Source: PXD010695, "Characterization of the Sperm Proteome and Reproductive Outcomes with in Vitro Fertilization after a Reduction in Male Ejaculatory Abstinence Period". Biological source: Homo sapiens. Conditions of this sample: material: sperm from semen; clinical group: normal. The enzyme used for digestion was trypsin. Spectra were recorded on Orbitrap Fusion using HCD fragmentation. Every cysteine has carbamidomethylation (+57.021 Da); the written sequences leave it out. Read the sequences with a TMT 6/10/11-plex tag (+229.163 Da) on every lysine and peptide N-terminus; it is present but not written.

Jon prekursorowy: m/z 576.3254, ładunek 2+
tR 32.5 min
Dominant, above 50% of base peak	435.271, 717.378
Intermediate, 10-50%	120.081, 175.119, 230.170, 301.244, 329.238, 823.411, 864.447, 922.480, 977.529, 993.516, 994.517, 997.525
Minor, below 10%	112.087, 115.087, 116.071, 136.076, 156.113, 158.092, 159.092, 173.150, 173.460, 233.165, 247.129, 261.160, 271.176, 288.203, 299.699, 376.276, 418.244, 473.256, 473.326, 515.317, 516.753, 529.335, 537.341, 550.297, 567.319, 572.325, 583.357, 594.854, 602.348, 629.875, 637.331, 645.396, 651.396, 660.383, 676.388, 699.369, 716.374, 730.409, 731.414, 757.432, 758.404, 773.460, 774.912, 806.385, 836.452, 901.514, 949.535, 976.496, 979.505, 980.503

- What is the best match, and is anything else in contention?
  VWSDFLR
Confidence: very high, 99%

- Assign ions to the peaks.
  - 175.12: y1
- 288.20: y2
- 435.27: y3
- 550.30: y4
- 637.33: y5
- 823.41: y6
- 329.24: b1
- 515.32: b2
- 602.35: b3
- 717.38: b4
- 864.45: b5
- 977.53: b6
- 158.09: y1-NH3
- 271.18: y2-NH3
- 418.24: y3-NH3
- 806.39: y6-NH3
- 699.37: b4-H2O
- 301.24: a1
- 836.45: a5
- 949.54: a6
- 567.32: prec-H2O^2
- 233.17: int(FL-CO)
- 261.16: int(FL)
- 112.09: R-NH3 immonium
- 120.08: F immonium
- 159.09: W immonium
- 230.17: intact tag

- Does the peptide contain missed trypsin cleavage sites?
  None present.

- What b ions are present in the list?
  b1, b2, b3, b4, b5 and b6.

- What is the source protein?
  Protein misato homolog 1 (MSTO1, Q9BUK6), residues 163 to 169.

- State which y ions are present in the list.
  y1, y2, y3, y4, y5 and y6.